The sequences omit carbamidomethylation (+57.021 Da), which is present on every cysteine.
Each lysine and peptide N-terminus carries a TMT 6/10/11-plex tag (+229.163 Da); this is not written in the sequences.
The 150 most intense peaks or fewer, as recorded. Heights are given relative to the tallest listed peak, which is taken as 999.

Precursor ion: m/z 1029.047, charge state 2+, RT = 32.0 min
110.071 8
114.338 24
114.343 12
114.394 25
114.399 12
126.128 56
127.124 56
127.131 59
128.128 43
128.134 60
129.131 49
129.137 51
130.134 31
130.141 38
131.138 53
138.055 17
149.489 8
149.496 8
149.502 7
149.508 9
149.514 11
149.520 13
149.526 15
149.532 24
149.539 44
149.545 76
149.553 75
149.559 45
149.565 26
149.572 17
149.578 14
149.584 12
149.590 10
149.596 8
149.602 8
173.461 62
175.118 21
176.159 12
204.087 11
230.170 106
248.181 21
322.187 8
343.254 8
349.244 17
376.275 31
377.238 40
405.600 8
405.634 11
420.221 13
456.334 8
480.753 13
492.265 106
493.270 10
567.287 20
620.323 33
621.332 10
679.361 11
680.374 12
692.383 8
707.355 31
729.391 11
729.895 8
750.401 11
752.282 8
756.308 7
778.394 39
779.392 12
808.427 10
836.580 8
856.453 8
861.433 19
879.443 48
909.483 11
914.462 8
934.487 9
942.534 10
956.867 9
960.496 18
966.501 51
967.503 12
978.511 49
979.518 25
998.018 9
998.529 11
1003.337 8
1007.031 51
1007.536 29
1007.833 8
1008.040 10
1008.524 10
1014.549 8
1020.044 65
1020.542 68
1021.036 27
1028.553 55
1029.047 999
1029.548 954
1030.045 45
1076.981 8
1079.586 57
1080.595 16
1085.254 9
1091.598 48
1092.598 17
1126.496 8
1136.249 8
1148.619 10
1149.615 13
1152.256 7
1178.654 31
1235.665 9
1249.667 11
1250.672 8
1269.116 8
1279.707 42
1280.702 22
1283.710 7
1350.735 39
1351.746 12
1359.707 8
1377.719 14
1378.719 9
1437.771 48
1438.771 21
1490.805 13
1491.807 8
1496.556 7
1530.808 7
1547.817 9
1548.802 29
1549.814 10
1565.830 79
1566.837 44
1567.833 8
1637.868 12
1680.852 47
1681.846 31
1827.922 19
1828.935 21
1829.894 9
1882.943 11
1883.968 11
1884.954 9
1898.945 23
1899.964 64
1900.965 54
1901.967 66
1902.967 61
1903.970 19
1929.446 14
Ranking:
1) FDQSATVLGTQIFTSGR (confidence 99%)
Mods: only the fixed ones
Intensity explained: 74%
What each peak is: 126.128 -> reporter ion, 127.124 -> reporter ion, 127.131 -> reporter ion, 128.128 -> reporter ion, 128.134 -> reporter ion, 129.131 -> reporter ion, 129.137 -> reporter ion, 130.134 -> reporter ion, 130.141 -> reporter ion, 131.138 -> reporter ion, 175.118 -> y1, 230.170 -> intact tag, 349.244 -> a1, 377.238 -> b1, 420.221 -> y4, 492.265 -> b2, 493.270 -> b2 isotope, 567.287 -> y5, 620.323 -> b3, 621.332 -> b3 isotope, 679.361 -> a4, 680.374 -> y6, 707.355 -> b4, 750.401 -> a5, 778.394 -> b5, 779.392 -> b5 isotope, 808.427 -> y7, 861.433 -> b6-H2O, 879.443 -> b6, 909.483 -> y8, 960.496 -> b7-H2O, 966.501 -> y9, 967.503 -> y9 isotope, 978.511 -> b7, 979.518 -> b7 isotope, 1020.044 -> precursor-H2O++, 1020.542 -> precursor-H2O++ isotope, 1021.036 -> precursor-H2O++ 2nd isotope, 1029.047 -> precursor++, 1029.548 -> precursor++ isotope, 1030.045 -> precursor++ 2nd isotope, 1079.586 -> y10, 1080.595 -> y10 isotope, 1091.598 -> b8, 1092.598 -> b8 isotope, 1148.619 -> b9, 1149.615 -> b9 isotope, 1178.654 -> y11, 1249.667 -> b10, 1250.672 -> b10 isotope, 1279.707 -> y12, 1280.702 -> y12 isotope, 1350.735 -> y13, 1351.746 -> y13 isotope, 1359.707 -> b11-H2O, 1377.719 -> b11, 1378.719 -> b11 isotope, 1437.771 -> y14, 1438.771 -> y14 isotope, 1490.805 -> b12, 1491.807 -> b12 isotope, 1547.817 -> y15-H2O, 1548.802 -> y15-NH3, 1549.814 -> y15-NH3 isotope, 1565.830 -> y15, 1566.837 -> y15 isotope, 1567.833 -> y15 2nd isotope, 1637.868 -> b13, 1680.852 -> y16, 1681.846 -> y16 isotope

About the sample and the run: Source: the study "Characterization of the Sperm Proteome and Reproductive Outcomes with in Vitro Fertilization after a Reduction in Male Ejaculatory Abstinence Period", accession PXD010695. The sample was prepared from Homo sapiens. The sample: material: sperm from semen; clinical group: normal. Cleaved with trypsin. The peptide ions were fragmented by HCD; the mass spectrometer was Orbitrap Fusion.